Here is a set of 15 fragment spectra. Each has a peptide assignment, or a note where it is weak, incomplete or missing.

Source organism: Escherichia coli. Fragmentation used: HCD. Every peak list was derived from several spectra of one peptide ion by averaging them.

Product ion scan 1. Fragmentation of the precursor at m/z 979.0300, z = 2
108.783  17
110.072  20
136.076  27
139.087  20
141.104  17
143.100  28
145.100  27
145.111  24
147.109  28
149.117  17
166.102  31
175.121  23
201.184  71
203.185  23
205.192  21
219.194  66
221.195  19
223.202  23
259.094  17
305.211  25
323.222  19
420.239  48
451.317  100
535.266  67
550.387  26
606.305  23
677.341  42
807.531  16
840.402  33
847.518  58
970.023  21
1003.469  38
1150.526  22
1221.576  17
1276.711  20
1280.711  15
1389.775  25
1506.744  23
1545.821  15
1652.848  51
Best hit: [iTRAQ8plex]-DDAAYYFASVVK[iTRAQ8plex] (prob. 99%)
What each peak is:
136.076	imm(Y)
305.211	intact tag
420.239	b1
451.317	y1
535.266	b2
550.387	y2
606.305	b3
677.341	b4
807.531	y5
840.402	b5
970.023	precursor-H2O(2+)
1003.469	b6
1150.526	b7
1221.576	b8
1280.711	y8
1506.744	b11

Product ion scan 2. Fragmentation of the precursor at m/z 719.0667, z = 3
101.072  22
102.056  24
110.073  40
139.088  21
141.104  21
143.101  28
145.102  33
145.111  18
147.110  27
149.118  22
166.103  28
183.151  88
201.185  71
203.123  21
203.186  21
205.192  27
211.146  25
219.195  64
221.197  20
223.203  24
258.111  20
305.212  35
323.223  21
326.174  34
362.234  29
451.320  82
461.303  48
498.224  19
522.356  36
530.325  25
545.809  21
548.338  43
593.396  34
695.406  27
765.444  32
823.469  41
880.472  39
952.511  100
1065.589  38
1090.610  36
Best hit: [iTRAQ8plex]-GVSFQELPIDGN[Deamidated]AAK[iTRAQ8plex] (prob. 99%)
What each peak is:
101.072	imm(Q)
102.056	imm(E)
183.151	int LP-CO
211.146	int LP
258.111	int QE
305.212	intact tag
326.174	int PID
362.234	b1
451.320	y1
461.303	b2
498.224	int PIDGN[Deamidated]
522.356	y2
530.325	b3-H2O
545.809	y8(2+)
548.338	b3
593.396	y3
695.406	b4
765.444	y5
823.469	b5
880.472	y6
952.511	b6
1065.589	b7
1090.610	y8

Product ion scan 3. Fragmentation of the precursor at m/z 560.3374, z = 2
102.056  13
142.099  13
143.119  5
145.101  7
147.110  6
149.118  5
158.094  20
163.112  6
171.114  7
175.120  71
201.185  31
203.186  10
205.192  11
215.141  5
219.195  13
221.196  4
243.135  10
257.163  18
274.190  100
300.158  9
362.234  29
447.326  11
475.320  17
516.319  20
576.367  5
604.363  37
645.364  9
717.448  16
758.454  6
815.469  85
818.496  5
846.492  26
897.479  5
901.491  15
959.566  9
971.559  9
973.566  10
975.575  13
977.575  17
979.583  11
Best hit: [iTRAQ8plex]-GIELEVR (prob. 99%)
What each peak is:
102.056	imm(E)
158.094	y1-NH3
175.120	y1
215.141	int IE-CO
243.135	int IE
257.163	y2-NH3
274.190	y2
362.234	b1
447.326	a2
475.320	b2
516.319	y4
576.367	a3
604.363	b3
645.364	y5
717.448	b4
758.454	y6
818.496	a5
846.492	b5

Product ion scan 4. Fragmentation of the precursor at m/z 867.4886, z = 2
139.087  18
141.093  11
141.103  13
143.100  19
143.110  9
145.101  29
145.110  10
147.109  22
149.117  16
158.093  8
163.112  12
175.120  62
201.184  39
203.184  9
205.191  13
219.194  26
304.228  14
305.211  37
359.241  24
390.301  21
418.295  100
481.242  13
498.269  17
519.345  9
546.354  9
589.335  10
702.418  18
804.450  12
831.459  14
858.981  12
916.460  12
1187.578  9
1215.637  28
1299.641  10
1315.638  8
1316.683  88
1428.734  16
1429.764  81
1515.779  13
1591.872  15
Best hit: [iTRAQ8plex]-ITGNNVEITEALR (prob. 99%)
What each peak is:
158.093	y1-NH3
175.120	y1
305.211	intact tag
359.241	y3
390.301	a1
418.295	b1
519.345	b2
589.335	y5
702.418	y6
804.450	b5
831.459	y7
858.981	precursor-NH3(2+)
1215.637	y11
1316.683	y12
1429.764	b11-NH3

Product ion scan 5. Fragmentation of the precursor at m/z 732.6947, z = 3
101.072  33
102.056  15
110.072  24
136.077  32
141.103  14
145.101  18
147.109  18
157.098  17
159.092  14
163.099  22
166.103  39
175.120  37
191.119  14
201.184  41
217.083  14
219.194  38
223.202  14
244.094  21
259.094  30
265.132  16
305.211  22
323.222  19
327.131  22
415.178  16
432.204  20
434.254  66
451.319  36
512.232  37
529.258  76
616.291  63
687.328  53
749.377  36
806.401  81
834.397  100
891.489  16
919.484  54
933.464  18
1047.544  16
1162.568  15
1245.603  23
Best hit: [iTRAQ8plex]-EWEGLQDTVFASPPC[Carbamidomethyl]R (prob. 99%)
What each peak is:
101.072	imm(Q)
102.056	imm(E)
159.092	imm(W)
175.120	y1
217.083	int DT
244.094	int QD
265.132	y4(2+)
305.211	intact tag
415.178	y3-NH3
432.204	y3
434.254	b1
512.232	y4-NH3
529.258	y4
616.291	y5
687.328	y6
749.377	b3
806.401	b4
834.397	y7
891.489	a5
919.484	b5
933.464	y8
1047.544	b6
1162.568	b7
1245.603	b8-H2O

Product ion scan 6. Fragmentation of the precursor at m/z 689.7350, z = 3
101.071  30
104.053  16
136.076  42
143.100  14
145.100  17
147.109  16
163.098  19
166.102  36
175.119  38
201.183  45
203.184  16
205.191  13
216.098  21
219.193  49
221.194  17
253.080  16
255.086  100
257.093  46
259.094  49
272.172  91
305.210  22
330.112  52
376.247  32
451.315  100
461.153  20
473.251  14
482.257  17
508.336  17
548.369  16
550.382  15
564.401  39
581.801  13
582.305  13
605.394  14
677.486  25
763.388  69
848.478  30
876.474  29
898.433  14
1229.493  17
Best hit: [iTRAQ8plex]-ATGGGDISQAEVLLK[iTRAQ8plex] (prob. 90%)
What each peak is:
101.071	imm(Q)
216.098	int TGG
305.210	intact tag
376.247	b1
451.315	y1
564.401	y2
677.486	y3
763.388	b6
848.478	a7
876.474	b7

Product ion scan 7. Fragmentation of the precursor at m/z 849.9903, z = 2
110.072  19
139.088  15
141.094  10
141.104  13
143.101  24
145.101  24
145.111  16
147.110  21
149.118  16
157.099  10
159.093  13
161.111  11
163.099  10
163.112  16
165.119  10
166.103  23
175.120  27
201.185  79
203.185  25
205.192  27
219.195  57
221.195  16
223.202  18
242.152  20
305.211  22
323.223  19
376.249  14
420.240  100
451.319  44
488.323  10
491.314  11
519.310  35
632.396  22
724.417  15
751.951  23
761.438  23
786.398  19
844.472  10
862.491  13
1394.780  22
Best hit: [iTRAQ8plex]-DVLETLGTDK[iTRAQ8plex] (prob. 99%)
What each peak is:
305.211	intact tag
420.240	b1
451.319	y1
491.314	a2
519.310	b2
632.396	b3
724.417	y4
761.438	b4
844.472	b5-H2O
862.491	b5

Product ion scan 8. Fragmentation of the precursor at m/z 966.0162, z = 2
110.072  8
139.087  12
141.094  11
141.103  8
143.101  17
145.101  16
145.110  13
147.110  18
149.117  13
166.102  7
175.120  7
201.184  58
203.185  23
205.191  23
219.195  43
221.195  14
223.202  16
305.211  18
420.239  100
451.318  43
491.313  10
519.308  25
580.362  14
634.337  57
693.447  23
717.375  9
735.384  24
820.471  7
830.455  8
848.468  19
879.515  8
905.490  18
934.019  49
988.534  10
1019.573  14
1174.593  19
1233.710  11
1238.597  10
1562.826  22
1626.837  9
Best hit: [iTRAQ8plex]-DVDTLGM[Oxidation]ADIEK[iTRAQ8plex] (prob. 99%)
What each peak is:
305.211	intact tag
420.239	b1
451.318	y1
491.313	a2
519.308	b2
580.362	y2
634.337	b3
693.447	y3
717.375	b4-H2O
735.384	b4
820.471	a5
830.455	b5-H2O
848.468	b5
879.515	y5
905.490	b6
934.019	precursor-CH4SO(2+)
988.534	b7-CH4SO
1019.573	y7-CH4SO
1174.593	b9-CH4SO
1233.710	y9-CH4SO
1238.597	b9

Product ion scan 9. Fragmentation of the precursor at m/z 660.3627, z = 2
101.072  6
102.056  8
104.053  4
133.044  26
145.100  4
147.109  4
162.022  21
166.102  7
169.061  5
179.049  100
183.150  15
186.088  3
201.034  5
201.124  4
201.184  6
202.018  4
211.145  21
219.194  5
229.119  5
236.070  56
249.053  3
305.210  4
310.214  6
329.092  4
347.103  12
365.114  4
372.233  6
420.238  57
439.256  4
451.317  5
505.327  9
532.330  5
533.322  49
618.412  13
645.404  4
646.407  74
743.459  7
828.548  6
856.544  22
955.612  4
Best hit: [iTRAQ8plex]-DLLPLVEGC[Carbamidomethyl] (prob. 99%)
What each peak is:
102.056	imm(E)
133.044	imm(C(cam))
179.049	y1
183.150	int LP-CO
201.124	int VE-CO
211.145	int LP
229.119	int VE
236.070	y2
305.210	intact tag
310.214	int PLV
347.103	y3-H2O
365.114	y3
420.238	b1
439.256	int PLVE
505.327	a2
533.322	b2
618.412	a3
646.407	b3
743.459	b4
828.548	a5
856.544	b5
955.612	b6

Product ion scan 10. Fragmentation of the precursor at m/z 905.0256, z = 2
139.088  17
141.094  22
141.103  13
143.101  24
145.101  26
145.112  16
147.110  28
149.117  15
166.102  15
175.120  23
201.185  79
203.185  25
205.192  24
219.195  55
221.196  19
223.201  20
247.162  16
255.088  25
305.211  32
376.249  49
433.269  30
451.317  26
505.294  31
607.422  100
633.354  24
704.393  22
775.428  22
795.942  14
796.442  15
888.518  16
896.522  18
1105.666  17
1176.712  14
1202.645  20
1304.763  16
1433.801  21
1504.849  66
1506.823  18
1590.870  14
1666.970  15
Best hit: [iTRAQ8plex]-AEQAALQADK[iTRAQ8plex]R (prob. 99%)
What each peak is:
175.120	y1
305.211	intact tag
376.249	b1
505.294	b2
607.422	y2
633.354	b3
704.393	b4
775.428	b5
888.518	b6
896.522	precursor-NH3(2+)
1105.666	y7
1176.712	y8
1202.645	b9
1304.763	y9
1433.801	y10

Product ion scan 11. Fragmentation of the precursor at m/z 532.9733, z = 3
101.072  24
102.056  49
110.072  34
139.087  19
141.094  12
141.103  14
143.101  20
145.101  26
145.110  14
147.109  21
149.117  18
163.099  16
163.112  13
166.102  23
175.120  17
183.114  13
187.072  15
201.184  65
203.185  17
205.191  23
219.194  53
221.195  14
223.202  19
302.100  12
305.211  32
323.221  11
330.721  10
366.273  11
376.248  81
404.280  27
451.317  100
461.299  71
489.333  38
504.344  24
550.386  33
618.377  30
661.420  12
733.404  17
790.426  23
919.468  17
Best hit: [iTRAQ8plex]-ALEN[Deamidated]GEQVK[iTRAQ8plex] (prob. 99%)
What each peak is:
101.072	imm(Q)
102.056	imm(E)
302.100	int EN[Deamidated]G
305.211	intact tag
376.248	b1
451.317	y1
489.333	b2
550.386	y2
618.377	b3
661.420	y3-NH3
733.404	b4
790.426	b5
919.468	b6

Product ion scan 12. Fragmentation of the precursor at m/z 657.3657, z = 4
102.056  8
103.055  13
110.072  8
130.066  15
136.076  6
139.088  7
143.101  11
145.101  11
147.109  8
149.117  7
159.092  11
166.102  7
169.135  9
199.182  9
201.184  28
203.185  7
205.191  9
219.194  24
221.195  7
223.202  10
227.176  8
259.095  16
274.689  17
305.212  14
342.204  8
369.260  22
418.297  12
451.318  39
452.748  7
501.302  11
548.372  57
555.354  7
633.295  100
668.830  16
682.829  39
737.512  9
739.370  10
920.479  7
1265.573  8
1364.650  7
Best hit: [iTRAQ8plex]-IHYEGMDDVILLDFLPK[iTRAQ8plex] (prob. 99%)
What each peak is:
102.056	imm(E)
110.072	imm(H)
136.076	imm(Y)
199.182	int IL-CO
227.176	int IL
274.689	y2(2+)
305.212	intact tag
342.204	int LLD
418.297	b1
451.318	y1
452.748	b5(2+)
548.372	y2
555.354	b2
633.295	b8(2+)
682.829	b9(2+)
739.370	b10(2+)
1265.573	b8
1364.650	b9

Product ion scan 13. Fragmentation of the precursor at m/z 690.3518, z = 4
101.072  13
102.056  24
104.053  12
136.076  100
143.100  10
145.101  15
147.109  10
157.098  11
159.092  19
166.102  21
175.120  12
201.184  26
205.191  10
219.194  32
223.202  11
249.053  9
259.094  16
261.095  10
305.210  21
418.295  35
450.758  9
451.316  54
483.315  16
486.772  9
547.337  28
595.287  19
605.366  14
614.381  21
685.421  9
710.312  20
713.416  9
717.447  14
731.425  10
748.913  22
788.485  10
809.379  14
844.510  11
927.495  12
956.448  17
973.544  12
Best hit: [iTRAQ8plex]-IADIADNGDANYYLMEAYK[iTRAQ8plex] (prob. 90%)
What each peak is:
102.056	imm(E)
104.053	imm(M)
136.076	imm(Y)
305.210	intact tag
418.295	b1
451.316	y1
614.381	y2
685.421	y3
717.447	b4
788.485	b5
927.495	y5-H2O

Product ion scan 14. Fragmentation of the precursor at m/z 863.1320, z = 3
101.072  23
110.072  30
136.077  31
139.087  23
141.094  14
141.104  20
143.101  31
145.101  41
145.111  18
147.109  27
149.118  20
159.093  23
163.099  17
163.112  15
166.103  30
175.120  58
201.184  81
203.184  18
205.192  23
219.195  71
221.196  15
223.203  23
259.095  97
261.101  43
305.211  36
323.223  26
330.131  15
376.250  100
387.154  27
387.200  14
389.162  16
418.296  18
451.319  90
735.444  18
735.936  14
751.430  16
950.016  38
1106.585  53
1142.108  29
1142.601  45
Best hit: [iTRAQ8plex]-APTDGEQDRALMQEALLAVVR (prob. 60%)
What each peak is:
101.072	imm(Q)
175.120	y1
305.211	intact tag
376.250	b1
735.444	y13(2+)
735.936	y13(2+) isotope
950.016	y17(2+)
1106.585	y20(2+)

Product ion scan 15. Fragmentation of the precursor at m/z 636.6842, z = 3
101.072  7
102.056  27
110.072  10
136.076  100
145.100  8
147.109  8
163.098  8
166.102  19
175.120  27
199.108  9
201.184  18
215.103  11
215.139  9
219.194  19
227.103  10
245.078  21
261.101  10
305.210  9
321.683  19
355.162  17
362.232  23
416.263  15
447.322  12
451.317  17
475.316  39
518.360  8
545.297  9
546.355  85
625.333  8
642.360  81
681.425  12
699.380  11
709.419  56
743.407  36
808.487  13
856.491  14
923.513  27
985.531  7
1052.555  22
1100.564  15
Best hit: [iTRAQ8plex]-GLAYVDELTPEQIR (prob. 99%)
What each peak is:
101.072	imm(Q)
102.056	imm(E)
136.076	imm(Y)
175.120	y1
199.108	int TP
215.103	int VD
215.139	int LT
227.103	int PE
245.078	int DE
305.210	intact tag
321.683	y5(2+)
355.162	int PEQ
362.232	b1
416.263	y3
447.322	a2
475.316	b2
518.360	a3
545.297	y4
546.355	b3
625.333	y5-NH3
642.360	y5
681.425	a4
709.419	b4
743.407	y6
808.487	b5
856.491	y7
923.513	b6
985.531	y8
1052.555	b7
1100.564	y9